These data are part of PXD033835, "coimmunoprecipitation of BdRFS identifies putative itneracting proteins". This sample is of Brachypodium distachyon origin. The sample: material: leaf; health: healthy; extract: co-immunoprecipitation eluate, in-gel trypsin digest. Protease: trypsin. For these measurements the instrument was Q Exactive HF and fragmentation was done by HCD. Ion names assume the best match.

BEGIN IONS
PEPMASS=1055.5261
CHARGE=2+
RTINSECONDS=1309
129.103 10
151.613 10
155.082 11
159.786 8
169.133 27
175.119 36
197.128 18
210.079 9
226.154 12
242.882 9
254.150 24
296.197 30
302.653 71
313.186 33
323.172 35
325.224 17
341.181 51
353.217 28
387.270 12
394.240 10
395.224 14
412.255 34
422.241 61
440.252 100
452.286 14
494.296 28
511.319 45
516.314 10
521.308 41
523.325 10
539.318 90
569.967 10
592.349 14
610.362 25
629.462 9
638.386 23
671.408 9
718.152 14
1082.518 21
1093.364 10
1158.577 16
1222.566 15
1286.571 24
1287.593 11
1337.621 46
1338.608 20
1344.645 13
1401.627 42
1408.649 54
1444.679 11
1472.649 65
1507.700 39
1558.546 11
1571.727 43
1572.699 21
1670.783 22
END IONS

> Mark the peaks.
155.082,internal GP
169.133,internal PV-CO
175.119,y(1)
197.128,internal PV
254.150,internal GPV
296.197,internal PVV
313.186,a(4)
323.172,b(4)-H2O
341.181,b(4)
353.217,internal GPVV
387.270,y(3)
412.255,a(5)
422.241,b(5)-H2O
440.252,b(5)
516.314,y(4)
521.308,b(6)-H2O
539.318,b(6)
638.386,b(7)
1082.518,y(10)
1337.621,y(13)-CH4SO
1408.649,y(14)-CH4SO
1472.649,y(14)
1571.727,y(15)
1670.783,y(16)

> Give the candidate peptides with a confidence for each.
* VSGPVVVADGM[+15.9949]GGAAM[+15.9949]YELVR (0.99)

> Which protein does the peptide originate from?
V-type proton ATPase catalytic subunit A (LOC100842214, I1GVU2), residues 25 to 45.

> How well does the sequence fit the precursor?
The theoretical m/z is 1055.5190, which gives an error of +6.7 ppm.

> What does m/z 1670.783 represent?
The peak at m/z 1670.783 is the ion y(16), which here means the last 16 residues (VVADGMGGAAMYELVR), charge 1+.

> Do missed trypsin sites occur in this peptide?
No.